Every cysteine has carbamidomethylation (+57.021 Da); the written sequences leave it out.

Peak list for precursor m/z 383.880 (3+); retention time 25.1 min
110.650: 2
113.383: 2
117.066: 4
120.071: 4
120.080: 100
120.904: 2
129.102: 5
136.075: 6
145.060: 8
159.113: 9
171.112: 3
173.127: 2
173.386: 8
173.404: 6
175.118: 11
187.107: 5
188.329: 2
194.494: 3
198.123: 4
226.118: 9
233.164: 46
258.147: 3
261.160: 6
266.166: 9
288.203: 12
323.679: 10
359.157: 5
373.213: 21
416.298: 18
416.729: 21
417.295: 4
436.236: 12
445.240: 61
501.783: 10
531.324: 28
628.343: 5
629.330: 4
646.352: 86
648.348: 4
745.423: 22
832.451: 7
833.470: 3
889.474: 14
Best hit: FLGSVDDKLR [99%]
Molecular formula: C51H84N14O16
Monoisotopic mass: 1148.6190 Da
Intensity explained: 89%
Bonds covered: 9 of 9
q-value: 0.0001
Source protein: L-glutamate gamma-semialdehyde dehydrogenase (rocA1, A0A0D8FXG3)
Protein positions: 1079-1088
Organism: Ferrimicrobium acidiphilum
Observed mass: 1148.618 Da
Order taken from the database: none
Marked peaks: 117.066 GS-CO internal, 120.080 Imm-F, 145.060 GS internal, 159.113 SV-CO internal, 171.112 LG internal, 175.118 y1, 187.107 SV internal, 233.164 a2, 258.147 LGS internal, 261.160 b2, 266.166 y4^2+, 288.203 y2, 323.679 y5^2+, 359.157 DDK internal, 373.213 y6^2+, 416.298 y3, 416.729 y7^2+, 436.236 y8-H2O^2+, 445.240 y8^2+, 501.783 y9^2+, 531.324 y4, 628.343 y5-H2O, 629.330 y5-NH3, 646.352 y5, 745.423 y6, 832.451 y7, 889.474 y8

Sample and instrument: Species sampled: Ferrimicrobium acidiphilum DSM 19497. Proteolytic enzyme: trypsin. Which instrument and fragmentation? Orbitrap Fusion and HCD.